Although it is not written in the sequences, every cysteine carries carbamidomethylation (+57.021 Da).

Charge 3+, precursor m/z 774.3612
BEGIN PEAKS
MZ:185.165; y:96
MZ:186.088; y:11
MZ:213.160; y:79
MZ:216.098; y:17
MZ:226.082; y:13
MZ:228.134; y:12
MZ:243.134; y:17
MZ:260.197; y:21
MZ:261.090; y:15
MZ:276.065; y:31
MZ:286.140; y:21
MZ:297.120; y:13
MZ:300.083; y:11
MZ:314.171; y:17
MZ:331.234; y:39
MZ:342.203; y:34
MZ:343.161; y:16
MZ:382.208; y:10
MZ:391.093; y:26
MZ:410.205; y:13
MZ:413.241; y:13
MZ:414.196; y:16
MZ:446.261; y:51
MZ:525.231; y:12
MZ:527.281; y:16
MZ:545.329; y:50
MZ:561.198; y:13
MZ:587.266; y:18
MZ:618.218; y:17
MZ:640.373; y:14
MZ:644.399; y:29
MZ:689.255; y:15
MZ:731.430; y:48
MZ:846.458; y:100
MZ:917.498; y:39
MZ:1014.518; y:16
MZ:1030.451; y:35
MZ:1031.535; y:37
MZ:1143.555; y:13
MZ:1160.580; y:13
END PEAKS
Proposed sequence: VLEAGGLDCDMENAN[+0.9840]SVVDALK
Certainty: 0.99
PTMs: deamidation on N15
Molecular formula: C95H157N25O38S2
Theoretical neutral mass: 2320.0563 Da
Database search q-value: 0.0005
From protein: Large ribosomal subunit protein P2 (rplp-2.1, O01504)
Residues: 26-47
Organism: Caenorhabditis elegans
Measured neutral mass: 2320.062 Da
Residues whose order the peaks leave open: V1-L2, D8-D10, L21-K22
Fragment annotation:
y8 846.458
a2 185.165
b2 213.160
y4 446.261
y5 545.329
y7 731.430
y3 331.234
y9 917.498
y10 1031.535
b10 1030.451
b3 342.203
internal-DC 276.065
y6 644.399
internal-DCD 391.093
y2 260.197
internal-GLD 286.140
internal-LE 243.134
internal-LEA 314.171
y10-NH3 1014.518
b6 527.281
internal-GGLD 343.161
internal-ME 261.090
b7 640.373
y11-NH3 1143.555
y11 1160.580
b4 413.241
internal-GGL 228.134
internal-NA 186.088

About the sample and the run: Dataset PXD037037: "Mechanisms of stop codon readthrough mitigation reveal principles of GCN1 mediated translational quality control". Species listed for the study: Caenorhabditis elegans and Homo sapiens. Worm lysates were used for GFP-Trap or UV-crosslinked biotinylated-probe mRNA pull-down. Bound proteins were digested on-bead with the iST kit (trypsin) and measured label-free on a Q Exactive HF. Protein digestion was performed with trypsin. Acquisition: HCD on Q Exactive HF.